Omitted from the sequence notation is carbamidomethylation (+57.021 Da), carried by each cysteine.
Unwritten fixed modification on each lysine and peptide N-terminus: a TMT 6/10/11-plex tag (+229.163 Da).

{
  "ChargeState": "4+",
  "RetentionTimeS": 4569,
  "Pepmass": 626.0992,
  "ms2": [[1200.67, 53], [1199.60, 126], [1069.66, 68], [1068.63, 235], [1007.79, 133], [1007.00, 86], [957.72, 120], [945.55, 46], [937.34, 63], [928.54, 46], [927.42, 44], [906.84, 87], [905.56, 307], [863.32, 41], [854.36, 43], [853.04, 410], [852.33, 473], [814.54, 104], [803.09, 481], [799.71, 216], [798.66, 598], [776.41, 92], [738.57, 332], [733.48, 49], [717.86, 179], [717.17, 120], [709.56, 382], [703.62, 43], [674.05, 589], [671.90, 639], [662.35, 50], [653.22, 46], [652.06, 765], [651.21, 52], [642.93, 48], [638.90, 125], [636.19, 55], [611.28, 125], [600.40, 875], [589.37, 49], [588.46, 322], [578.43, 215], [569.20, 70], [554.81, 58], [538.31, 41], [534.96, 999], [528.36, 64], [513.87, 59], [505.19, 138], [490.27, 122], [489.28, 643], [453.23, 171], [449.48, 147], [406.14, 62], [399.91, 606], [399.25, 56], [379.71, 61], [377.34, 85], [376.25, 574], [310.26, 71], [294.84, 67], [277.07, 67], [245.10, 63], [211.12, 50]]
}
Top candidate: ANITFEYMFEEVPIVIK 0.99
Calculated mass: 2500.3693 Da | Precursor mass error: -0.6 ppm | Bonds covered: 13 of 16 | Source protein: Eukaryotic translation initiation factor 3 subunit H (EIF3H, O15372) | Precursor neutral mass: 2500.368 Da | Order not fixed by the main ion series: A1-I3, P13-I14
Labelled peaks:
y3^2 294.84
y1 376.25
y1 M+1 377.34
y5^2 399.91
y6^2 449.48
b6^2 453.23
y2 489.28
y2 M+1 490.27
y7^2 513.87
b3 528.36
b7^2 534.96
y8^2 578.43
y3 588.46
y3 M+1 589.37
b8^2 600.40
b4-18 611.28
y9-18^2 642.93
y9^2 652.06
b9^2 674.05
y10^2 717.86
b10^2 738.57
b5 776.41
y5 798.66
y5 M+1 799.71
b11^2 803.09
b12^2 852.33
b6 905.56
y13^2 937.34
b14^2 957.72
b15^2 1007.00
b7 1068.63
b7 M+1 1069.66
b8 1199.60
b8 M+1 1200.67

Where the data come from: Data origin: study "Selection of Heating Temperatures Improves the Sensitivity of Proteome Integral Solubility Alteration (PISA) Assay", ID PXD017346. The specimen is from Homo sapiens. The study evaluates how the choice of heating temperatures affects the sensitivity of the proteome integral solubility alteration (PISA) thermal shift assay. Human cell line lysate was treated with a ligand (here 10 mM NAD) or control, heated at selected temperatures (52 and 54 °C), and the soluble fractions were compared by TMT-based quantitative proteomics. Experimental condition: material: cell line lysate. Proteins were proteolysed with trypsin. Instrument and fragmentation method: Orbitrap Fusion, CID. Fragment m/z values are accurate only to about 0.5.